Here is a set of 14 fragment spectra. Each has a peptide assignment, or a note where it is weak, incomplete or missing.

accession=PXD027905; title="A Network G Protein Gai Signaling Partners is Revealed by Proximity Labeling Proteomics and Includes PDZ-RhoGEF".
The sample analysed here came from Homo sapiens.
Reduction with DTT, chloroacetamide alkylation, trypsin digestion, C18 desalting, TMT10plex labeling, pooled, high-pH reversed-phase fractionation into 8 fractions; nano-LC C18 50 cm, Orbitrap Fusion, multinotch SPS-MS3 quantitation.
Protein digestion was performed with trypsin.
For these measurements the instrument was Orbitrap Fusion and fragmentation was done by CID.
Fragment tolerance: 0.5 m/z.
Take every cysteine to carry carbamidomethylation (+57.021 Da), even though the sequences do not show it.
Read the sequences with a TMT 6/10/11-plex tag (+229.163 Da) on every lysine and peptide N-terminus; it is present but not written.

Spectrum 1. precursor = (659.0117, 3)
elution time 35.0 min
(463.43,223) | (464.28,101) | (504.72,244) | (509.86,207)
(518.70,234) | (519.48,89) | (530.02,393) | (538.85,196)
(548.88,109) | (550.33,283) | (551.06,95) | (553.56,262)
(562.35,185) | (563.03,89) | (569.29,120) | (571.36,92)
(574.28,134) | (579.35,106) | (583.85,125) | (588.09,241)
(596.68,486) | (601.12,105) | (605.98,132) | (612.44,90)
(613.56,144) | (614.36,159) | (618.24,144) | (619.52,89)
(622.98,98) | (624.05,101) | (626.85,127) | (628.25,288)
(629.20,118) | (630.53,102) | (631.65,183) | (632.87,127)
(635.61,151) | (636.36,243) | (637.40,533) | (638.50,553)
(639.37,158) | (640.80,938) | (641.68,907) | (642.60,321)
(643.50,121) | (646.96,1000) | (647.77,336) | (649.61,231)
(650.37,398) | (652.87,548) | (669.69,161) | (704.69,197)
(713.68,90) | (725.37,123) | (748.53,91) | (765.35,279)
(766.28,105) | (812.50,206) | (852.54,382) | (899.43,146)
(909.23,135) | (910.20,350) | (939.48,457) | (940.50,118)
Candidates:
1) ASLSHSSHSSQSSSK	99%
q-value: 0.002
Order taken from the database: A1-H5, S13-K15
What each peak is: {"y2 or y11 3+": 463.43, "y13 3+ or y8-H2O 2+": 530.02, "y8 2+": 538.85, "y3": 550.33, "b9 2+": 562.35, "b10 2+": 605.98, "y4": 637.40, "b5": 725.37, "y5": 765.35, "y5 iso1": 766.28, "b6": 812.50, "y6": 852.54, "b7": 899.43, "y7": 939.48, "y7 iso1": 940.50}

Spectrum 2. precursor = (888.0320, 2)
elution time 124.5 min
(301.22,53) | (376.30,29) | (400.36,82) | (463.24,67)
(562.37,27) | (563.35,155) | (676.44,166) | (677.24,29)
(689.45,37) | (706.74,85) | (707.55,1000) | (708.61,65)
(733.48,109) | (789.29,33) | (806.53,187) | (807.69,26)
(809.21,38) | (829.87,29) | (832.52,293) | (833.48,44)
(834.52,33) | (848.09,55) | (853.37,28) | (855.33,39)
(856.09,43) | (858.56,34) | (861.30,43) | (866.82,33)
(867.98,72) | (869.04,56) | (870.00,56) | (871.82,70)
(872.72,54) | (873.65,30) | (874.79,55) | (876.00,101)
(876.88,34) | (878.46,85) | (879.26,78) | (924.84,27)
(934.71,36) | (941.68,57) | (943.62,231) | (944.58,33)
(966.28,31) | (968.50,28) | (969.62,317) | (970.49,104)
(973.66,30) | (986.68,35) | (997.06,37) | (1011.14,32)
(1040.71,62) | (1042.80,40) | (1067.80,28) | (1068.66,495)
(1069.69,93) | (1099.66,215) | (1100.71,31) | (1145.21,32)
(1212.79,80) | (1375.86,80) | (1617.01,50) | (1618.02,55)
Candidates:
1) AVYIGVHVPFSK	99%
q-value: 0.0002
Order taken from the database: P9-S11
What each peak is: {"b1": 301.22, "y1": 376.30, "b2": 400.36, "b3": 563.35, "b4": 676.44, "y4-H2O": 689.45, "y4": 707.55, "y4 iso1": 708.61, "b5": 733.48, "y5": 806.53, "y5 iso1": 807.69, "b6": 832.52, "b6 iso1": 833.48, "a7": 941.68, "y6": 943.62, "y6 iso1": 944.58, "b7": 969.62, "b7 iso1": 970.49, "a8": 1040.71, "y7": 1042.80, "b8": 1068.66, "b8 iso1": 1069.69, "y8": 1099.66, "y8 iso1": 1100.71, "y9": 1212.79, "y10": 1375.86}

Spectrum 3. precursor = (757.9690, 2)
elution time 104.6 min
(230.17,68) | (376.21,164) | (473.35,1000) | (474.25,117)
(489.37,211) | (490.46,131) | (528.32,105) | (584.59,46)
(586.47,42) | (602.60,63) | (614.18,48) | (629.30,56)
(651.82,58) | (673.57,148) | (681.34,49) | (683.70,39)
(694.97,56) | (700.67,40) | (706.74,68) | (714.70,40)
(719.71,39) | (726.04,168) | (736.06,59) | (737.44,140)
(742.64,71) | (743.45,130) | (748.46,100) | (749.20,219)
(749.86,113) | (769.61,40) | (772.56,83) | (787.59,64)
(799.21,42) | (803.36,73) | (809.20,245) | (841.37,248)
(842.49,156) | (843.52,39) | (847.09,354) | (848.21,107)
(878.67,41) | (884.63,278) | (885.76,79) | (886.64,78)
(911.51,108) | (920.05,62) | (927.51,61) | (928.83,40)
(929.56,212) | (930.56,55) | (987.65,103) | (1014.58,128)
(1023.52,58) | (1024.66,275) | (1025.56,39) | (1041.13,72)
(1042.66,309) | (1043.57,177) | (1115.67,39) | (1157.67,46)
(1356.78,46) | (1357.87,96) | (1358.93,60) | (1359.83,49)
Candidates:
1) GLQTNVSIPK	99%
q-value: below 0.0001
Order taken from the database: G1-L2
What each peak is: {"y1": 376.21, "y2": 473.35, "y2 iso1": 474.25, "b3": 528.32, "y3": 586.47, "b4": 629.30, "y4": 673.57, "b5": 743.45, "parent-H2O 2+": 749.20, "y5": 772.56, "b7-H2O": 911.51, "b7": 929.56, "b7 iso1": 930.56, "y7": 987.65, "a8": 1014.58, "b8-H2O": 1024.66, "b8": 1042.66, "b8 iso1": 1043.57, "y8": 1115.67}

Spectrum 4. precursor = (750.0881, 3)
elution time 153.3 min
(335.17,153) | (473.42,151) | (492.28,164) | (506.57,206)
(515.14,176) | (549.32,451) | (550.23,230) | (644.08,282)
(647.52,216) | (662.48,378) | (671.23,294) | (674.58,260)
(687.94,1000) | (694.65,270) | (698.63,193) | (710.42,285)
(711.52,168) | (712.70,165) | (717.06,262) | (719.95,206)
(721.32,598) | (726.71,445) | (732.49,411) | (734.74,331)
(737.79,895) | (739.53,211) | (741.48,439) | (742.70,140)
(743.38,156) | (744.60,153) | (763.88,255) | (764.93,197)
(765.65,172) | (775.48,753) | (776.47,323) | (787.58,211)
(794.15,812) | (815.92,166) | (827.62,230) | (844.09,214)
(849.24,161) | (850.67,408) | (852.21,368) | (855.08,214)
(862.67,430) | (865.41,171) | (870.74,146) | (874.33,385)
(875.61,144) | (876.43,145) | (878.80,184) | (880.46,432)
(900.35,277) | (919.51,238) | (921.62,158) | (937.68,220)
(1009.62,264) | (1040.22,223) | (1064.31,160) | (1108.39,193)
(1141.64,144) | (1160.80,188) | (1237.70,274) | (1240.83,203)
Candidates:
1) IFSTALFVEHVLLGTESR	99%
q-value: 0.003
Order taken from the database: I1-F2, S3-L6, V8-E9, T15-R18
What each peak is: {"y4": 492.28, "y9 2+": 506.57, "y5": 549.32, "y6": 662.48, "b10 2+": 687.94, "b11 2+": 737.79, "y7": 775.48, "y7 iso1": 776.47, "b12 2+": 794.15, "y15-H2O 2+": 827.62, "b13 2+": 850.67, "b6": 862.67, "y16 2+": 880.46, "b7": 1009.62, "b9": 1237.70}

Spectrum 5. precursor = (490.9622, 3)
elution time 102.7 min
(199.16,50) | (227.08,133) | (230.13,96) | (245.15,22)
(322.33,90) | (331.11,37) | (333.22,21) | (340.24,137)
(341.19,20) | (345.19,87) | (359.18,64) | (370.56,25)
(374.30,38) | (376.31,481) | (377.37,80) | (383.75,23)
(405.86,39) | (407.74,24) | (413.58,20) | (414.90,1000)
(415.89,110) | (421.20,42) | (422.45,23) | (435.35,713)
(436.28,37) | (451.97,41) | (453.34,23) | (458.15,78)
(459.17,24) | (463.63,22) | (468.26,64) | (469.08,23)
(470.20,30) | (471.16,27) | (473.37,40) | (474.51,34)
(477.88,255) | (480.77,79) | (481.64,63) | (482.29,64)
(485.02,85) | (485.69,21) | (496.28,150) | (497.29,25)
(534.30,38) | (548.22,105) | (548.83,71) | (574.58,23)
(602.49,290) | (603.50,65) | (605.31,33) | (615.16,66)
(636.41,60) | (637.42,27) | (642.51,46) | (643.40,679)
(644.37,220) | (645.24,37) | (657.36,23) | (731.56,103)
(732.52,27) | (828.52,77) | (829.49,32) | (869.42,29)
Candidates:
1) EHFPEILK	99%
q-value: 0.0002
Order taken from the database: E1-H2
What each peak is: {"b3 2+": 322.33, "y1": 376.31, "y1 iso1": 377.37, "y5 2+": 414.90, "b5 2+": 435.35, "a2": 468.26, "parent-H2O 3+": 485.02, "b2": 496.28, "b2 iso1": 497.29, "y3": 602.49, "y3 iso1": 603.50, "b3": 643.40, "b3 iso1": 644.37, "y4": 731.56, "y4 iso1": 732.52, "y5": 828.52, "y5 iso1": 829.49, "b5": 869.42}

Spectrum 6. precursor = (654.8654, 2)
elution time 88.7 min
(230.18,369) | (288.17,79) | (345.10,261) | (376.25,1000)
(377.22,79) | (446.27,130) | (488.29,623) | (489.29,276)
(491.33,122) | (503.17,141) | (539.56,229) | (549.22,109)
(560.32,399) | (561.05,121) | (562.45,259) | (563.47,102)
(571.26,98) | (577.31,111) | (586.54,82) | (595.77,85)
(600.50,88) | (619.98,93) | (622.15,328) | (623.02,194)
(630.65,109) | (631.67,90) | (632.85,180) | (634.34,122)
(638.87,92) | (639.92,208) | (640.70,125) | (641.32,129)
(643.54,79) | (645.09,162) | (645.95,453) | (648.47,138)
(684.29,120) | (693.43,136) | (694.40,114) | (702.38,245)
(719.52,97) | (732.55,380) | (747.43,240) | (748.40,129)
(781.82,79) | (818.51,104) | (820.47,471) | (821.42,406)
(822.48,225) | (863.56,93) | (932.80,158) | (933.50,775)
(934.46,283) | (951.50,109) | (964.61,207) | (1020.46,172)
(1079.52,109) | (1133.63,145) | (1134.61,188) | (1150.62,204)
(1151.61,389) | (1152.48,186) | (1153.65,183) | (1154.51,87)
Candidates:
1) DTMGIADK	99%
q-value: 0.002
Order taken from the database: none
What each peak is: {"b1": 345.10, "y1": 376.25, "y1 iso1": 377.22, "b2": 446.27, "y2": 491.33, "a3": 549.22, "y3": 562.45, "y3 iso1": 563.47, "b3": 577.31, "b4": 634.34, "parent-H2O 2+": 645.95, "y5": 732.55, "b5": 747.43, "b5 iso1": 748.40, "b6": 818.51, "y6": 863.56, "b7": 933.50, "b7 iso1": 934.46, "y7": 964.61}

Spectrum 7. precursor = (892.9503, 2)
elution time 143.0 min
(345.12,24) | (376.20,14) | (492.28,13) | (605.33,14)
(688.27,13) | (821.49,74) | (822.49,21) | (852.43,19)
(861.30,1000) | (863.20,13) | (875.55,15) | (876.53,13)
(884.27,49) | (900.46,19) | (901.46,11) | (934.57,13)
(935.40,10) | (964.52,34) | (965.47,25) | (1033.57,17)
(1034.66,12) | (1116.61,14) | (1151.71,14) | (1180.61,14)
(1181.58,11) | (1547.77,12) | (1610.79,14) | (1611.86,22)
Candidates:
1) DFLTDLVM(ox)SEVDR	90%
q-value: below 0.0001
Order taken from the database: L3-D5, M8-D12
What each peak is: {"b1": 345.12, "b2": 492.28, "b5": 821.49, "b5 iso1": 822.49, "b6": 934.57, "y8": 964.52, "y8 iso1": 965.47, "b7": 1033.57, "b7 iso1": 1034.66, "b12": 1610.79}

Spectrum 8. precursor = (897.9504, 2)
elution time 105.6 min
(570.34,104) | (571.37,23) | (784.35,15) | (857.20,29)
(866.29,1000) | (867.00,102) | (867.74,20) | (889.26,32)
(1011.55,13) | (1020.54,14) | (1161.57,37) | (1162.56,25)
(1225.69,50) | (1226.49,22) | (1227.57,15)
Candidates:
1) M(ox)SLSSMEVDVQAPR	35%
2) MSLSSM(ox)EVDVQAPR	25%
The doubt is over which residue is modified.
What each peak is, taking the likeliest candidate: {"y5": 570.34, "y5 iso1": 571.37, "parent-H2O 2+": 889.26, "b7": 1011.55, "b9": 1225.69}

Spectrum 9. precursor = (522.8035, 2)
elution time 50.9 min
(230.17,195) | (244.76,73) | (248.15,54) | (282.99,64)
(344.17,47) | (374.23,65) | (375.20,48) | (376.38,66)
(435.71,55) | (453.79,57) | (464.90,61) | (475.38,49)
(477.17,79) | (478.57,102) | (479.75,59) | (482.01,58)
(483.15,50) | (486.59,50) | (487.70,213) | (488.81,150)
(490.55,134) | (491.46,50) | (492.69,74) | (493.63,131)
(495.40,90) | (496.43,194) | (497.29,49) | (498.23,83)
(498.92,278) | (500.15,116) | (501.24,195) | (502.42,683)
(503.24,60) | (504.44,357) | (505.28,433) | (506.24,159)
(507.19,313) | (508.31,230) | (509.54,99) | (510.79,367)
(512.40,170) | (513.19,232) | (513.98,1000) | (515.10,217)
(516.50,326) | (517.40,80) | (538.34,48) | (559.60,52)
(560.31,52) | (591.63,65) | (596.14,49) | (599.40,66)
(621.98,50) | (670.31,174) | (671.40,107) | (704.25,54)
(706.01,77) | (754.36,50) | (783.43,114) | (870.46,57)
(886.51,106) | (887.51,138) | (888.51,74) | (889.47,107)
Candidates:
1) GSPQAISR	90%
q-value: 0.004
Order taken from the database: G1-S2, P3-Q4
What each peak is: {"b2": 374.23, "parent-H2O 2+": 513.98, "b4": 599.40, "b5": 670.31, "b6": 783.43, "b7": 870.46}

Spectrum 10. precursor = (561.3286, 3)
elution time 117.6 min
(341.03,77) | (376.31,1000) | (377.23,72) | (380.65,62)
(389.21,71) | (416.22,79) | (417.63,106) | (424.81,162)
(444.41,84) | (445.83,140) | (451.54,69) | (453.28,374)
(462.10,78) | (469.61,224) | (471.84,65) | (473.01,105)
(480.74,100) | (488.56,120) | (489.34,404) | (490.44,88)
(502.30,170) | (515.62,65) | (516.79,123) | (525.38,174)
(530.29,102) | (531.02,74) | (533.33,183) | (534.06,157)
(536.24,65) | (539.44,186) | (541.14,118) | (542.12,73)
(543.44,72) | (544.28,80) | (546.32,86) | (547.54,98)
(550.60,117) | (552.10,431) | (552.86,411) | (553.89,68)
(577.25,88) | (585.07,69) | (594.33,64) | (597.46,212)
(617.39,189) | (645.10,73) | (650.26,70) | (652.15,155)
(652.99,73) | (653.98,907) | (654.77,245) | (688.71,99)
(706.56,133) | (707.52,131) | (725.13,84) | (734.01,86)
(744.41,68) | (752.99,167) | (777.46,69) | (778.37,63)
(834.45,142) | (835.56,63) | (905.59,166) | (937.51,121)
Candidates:
1) YLSIQACQIK	99%
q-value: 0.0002
Order taken from the database: Y1-I4
What each peak is: {"y1": 376.31, "y1 iso1": 377.23, "y4 2+": 389.21, "y5 2+": 424.81, "b6-H2O 2+": 444.41, "b6 2+": 453.28, "y2": 489.34, "y2 iso1": 490.44, "b7 2+": 533.33, "b8 2+": 597.46, "y3": 617.39, "b9 2+": 653.98, "b4": 706.56, "y4": 777.46, "b5": 834.45, "b5 iso1": 835.56, "b6": 905.59}

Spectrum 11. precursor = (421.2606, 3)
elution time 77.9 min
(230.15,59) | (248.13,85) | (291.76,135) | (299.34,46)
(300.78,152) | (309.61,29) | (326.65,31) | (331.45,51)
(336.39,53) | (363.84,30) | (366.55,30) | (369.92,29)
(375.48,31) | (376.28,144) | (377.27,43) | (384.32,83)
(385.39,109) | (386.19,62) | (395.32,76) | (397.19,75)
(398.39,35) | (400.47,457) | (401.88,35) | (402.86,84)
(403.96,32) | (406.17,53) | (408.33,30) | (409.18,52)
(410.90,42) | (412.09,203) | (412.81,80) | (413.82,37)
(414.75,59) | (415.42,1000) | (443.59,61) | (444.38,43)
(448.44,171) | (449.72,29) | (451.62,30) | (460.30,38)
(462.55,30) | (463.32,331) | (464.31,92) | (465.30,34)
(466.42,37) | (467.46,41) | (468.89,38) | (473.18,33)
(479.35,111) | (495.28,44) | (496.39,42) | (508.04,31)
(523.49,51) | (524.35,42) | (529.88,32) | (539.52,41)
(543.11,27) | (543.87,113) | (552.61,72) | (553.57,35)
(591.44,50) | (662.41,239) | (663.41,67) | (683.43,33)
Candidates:
1) FTLAHSK	95%
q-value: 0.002
Order taken from the database: F1-L3
What each peak is: {"y3 2+": 300.78, "y1": 376.28, "b5 2+": 400.47, "parent-H2O 3+": 415.42, "y2": 463.32, "y2 iso1": 464.31, "b3": 591.44, "b4": 662.41, "b4 iso1": 663.41}

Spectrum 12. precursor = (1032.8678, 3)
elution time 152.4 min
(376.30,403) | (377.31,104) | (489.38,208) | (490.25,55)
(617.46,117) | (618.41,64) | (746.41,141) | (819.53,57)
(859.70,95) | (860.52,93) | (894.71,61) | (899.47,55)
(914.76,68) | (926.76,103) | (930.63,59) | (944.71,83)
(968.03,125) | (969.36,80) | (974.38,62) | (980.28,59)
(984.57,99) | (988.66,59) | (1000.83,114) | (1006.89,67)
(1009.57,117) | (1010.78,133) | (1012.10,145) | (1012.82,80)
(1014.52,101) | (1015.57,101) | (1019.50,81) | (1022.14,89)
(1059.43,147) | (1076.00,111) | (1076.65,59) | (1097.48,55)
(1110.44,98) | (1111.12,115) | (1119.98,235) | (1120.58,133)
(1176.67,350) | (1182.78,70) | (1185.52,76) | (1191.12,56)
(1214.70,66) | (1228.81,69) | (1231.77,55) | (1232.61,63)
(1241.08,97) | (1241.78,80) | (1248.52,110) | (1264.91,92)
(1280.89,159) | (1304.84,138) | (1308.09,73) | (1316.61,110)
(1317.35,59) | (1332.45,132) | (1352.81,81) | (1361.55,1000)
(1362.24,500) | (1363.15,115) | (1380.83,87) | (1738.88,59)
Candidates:
1) AGDLFSLDDSEIEDSLTEALEQIK	90%
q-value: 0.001
Order taken from the database: A1-F5, S6-L16
What each peak is: {"y1": 376.30, "y1 iso1": 377.31, "y2": 489.38, "y2 iso1": 490.25, "y3": 617.46, "y4": 746.41, "y13 2+ or y5": 859.70, "y6": 930.63, "b16 2+": 969.36, "b17-H2O 2+": 1010.78, "b17 2+": 1019.50, "b19 2+": 1119.98, "y19 2+": 1182.78, "b21-H2O 2+": 1231.77, "b10-H2O": 1232.61, "b21 2+": 1241.08, "b22 2+": 1304.84, "b23 2+": 1361.55}

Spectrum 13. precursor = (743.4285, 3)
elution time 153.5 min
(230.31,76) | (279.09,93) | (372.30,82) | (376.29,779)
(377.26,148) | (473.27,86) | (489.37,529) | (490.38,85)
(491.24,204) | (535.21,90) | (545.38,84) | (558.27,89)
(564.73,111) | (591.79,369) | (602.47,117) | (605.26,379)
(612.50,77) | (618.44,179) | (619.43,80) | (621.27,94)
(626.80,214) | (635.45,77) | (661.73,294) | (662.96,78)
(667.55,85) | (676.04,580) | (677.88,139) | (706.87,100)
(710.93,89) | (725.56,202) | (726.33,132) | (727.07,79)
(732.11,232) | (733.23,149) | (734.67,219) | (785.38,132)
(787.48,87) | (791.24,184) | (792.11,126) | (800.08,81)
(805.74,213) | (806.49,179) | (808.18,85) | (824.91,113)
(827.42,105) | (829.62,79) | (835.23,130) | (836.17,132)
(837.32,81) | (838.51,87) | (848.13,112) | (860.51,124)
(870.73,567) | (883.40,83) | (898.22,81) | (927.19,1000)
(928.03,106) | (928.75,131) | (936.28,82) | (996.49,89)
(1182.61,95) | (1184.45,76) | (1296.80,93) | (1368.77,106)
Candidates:
1) LPEQWLWSVLEEIK	90%
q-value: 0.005
Order taken from the database: L1-W5, L10-E11
What each peak is: {"y1": 376.29, "y1 iso1": 377.26, "y2": 489.37, "y2 iso1": 490.38, "b7 2+": 591.79, "y3": 618.44, "y3 iso1": 619.43, "b8 2+": 635.45, "b9-H2O 2+": 676.04, "y5": 860.51, "b12 2+": 870.73, "b5": 883.40, "b13 2+": 927.19, "b6": 996.49, "b7": 1182.61, "b9": 1368.77}

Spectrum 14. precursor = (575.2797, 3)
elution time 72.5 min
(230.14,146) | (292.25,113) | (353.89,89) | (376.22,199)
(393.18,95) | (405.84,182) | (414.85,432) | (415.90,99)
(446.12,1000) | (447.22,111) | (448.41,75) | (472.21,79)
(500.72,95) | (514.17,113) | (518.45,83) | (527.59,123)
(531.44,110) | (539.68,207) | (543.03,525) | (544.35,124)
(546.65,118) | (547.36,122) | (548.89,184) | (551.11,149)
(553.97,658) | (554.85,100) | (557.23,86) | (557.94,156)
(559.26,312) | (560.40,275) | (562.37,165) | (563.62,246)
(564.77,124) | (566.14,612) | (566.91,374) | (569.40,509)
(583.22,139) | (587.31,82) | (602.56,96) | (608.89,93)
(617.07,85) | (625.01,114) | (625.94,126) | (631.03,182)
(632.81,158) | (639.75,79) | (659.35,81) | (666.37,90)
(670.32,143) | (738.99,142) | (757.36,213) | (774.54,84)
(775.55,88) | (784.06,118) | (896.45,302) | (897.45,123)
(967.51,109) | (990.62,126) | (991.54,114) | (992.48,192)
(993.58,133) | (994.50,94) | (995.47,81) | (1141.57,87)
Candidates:
1) YPSFGDASSHPSSR	99%
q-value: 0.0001
Order taken from the database: P2-F4, G5-D6, P11-S13
What each peak is: {"y5 2+": 292.25, "b1": 393.18, "y8 2+": 414.85, "y4": 446.12, "y4 iso1": 447.22, "y10 2+": 500.72, "b3-H2O": 559.26, "b9-H2O 2+": 562.37, "parent-H2O 3+": 569.40, "y5": 583.22, "b10-H2O 2+": 631.03, "b10 2+": 639.75, "y13 2+": 666.37, "y6": 670.32, "y7": 757.36, "b13 2+": 775.55, "b6": 896.45, "b6 iso1": 897.45, "b7": 967.51, "b9": 1141.57}